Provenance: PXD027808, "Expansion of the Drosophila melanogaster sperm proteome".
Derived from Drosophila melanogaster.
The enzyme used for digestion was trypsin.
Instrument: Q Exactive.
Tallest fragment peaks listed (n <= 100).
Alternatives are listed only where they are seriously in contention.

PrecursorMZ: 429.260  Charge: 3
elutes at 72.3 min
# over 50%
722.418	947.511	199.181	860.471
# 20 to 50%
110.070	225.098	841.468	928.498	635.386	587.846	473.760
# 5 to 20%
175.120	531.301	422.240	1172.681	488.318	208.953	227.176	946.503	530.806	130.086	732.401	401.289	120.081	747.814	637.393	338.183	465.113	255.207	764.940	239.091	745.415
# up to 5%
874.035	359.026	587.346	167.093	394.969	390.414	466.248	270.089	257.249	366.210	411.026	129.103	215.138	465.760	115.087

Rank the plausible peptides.
  ILLSHSFSLIR, high

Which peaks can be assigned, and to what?
| m/z | ion |
|---|---|
| 110.070 | immonium H |
| 120.081 | immonium F |
| 175.120 | y1 |
| 199.181 | a2 |
| 225.098 | int SH |
| 227.176 | b2 |
| 338.183 | int LSH |
| 401.289 | y3 |
| 473.760 | y8++ |
| 488.318 | y4 |
| 635.386 | y5 |
| 722.418 | y6 |
| 841.468 | y7-H2O |
| 928.498 | y8-H2O |
| 946.503 | y8 |
| 1172.681 | y10 |

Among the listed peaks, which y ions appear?
y1, y3, y4, y5, y6, y8 and y10.

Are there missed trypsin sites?
None.

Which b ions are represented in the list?
b2.

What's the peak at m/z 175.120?
m/z 175.120 is assigned as y1, that is, the last residue (R), charge 1+.